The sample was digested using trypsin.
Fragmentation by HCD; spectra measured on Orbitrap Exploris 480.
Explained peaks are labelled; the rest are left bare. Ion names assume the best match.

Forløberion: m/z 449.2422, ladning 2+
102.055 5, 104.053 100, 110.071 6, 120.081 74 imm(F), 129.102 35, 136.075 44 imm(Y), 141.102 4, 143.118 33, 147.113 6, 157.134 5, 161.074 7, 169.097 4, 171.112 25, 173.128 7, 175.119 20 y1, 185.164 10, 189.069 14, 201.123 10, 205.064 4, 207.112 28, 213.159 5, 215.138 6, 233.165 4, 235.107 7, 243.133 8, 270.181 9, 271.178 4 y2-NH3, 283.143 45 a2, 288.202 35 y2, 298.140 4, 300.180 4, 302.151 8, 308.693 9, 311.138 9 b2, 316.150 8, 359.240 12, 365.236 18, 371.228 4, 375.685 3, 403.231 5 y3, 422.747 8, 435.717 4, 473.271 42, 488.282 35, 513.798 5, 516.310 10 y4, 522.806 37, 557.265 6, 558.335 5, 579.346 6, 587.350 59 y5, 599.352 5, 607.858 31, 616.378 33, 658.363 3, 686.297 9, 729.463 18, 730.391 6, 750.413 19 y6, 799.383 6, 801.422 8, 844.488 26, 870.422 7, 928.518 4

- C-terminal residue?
  R = arginine.

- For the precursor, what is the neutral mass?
  Subtract 1.00728 from the m/z and multiply the result by 2: 896.470 Da.

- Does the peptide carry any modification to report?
  No, nothing to report.

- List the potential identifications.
  * FYALDLR (0.90)
Likely co-fragmented peptide: MGIVTDIKEALR, 3+, precursor 449.25. Ions: 189.069: b2, 302.151: b3, 359.240: y3, 488.282: y4, 616.378: y5, 729.463: y6, 844.488: y7